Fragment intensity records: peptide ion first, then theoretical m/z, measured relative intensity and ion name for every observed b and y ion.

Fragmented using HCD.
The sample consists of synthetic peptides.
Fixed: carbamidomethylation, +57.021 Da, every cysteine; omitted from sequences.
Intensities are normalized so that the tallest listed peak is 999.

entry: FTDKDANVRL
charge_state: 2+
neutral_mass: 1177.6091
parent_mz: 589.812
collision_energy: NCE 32
mz|Abundance|label
132.102|14|y1
249.123|148|b2
288.203|57|y2
364.150|36|b3
387.271|55|y3
408.240|281|y7^2
465.754|338|y8^2
492.245|16|b4
501.314|121|y4
516.278|477|y9^2
524.265|149|b9^2
572.352|520|y5
607.272|80|b5
678.309|18|b6
687.378|999|y6
792.352|13|b7
815.473|353|y7
891.421|18|b8
930.500|637|y8
1031.548|130|y9

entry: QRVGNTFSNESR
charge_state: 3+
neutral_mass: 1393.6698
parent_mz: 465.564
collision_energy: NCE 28
mz|Abundance|label
175.119|25|y1
221.132|33|b4^2
253.122|9|y4^2
262.151|115|y2
278.154|19|b5^2
285.167|21|b2
296.638|26|y5^2
328.677|79|b6^2
370.172|25|y6^2
391.194|78|y3
402.212|9|b7^2
420.696|4|y7^2
441.257|25|b4
445.728|14|b8^2
502.749|2|b9^2
505.237|213|y4
506.228|38|y9^2
555.300|151|b5
567.270|5|b10^2
592.269|999|y5
633.813|6|y11^2
656.347|339|b6
739.337|113|y6
803.416|38|b7
840.385|12|y7
890.448|7|b8

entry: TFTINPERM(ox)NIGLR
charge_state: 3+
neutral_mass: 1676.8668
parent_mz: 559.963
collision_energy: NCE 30
mz|Abundance|label
175.119|49|y1
249.123|171|b2
345.224|24|y3
350.171|52|b3
438.248|31|y7^2
551.295|260|y9^2
572.352|5|y5
608.317|317|y10^2
664.859|218|y11^2
715.383|999|y12^2
719.387|5|y6
788.917|58|y13^2

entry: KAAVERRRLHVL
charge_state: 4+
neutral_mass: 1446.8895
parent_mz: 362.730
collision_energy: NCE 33
mz|Abundance|label
132.102|105|y1
231.170|38|y2
317.210|75|y7^3
323.202|5|b8^3
368.229|15|y3
393.247|10|y9^3
406.248|9|b7^2
406.583|26|b10^3
416.926|109|y10^3
439.606|3|b11^3
440.605|999|y11^3
475.312|47|y7^2
484.299|4|b8^2
499.287|3|b5
539.833|7|y8^2
589.367|26|y9^2
609.371|11|b10^2
624.886|21|y10^2
637.414|5|y5

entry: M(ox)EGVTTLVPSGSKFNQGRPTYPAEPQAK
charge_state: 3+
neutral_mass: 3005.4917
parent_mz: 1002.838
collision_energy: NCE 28
mz|Abundance|label
147.113|43|y1
218.150|105|y2
277.085|461|b2
334.107|325|b3
346.208|39|y3
433.175|270|b4
443.261|761|y4
534.223|75|b5
635.271|47|b6
740.394|195|y7
748.355|92|b7
847.423|61|b8
903.457|43|y8
916.476|55|y16^2
1080.545|999|y20^2
1101.557|57|y10
1130.079|272|y21^2
1186.621|131|y22^2
1237.145|78|y23^2
1287.669|139|y24^2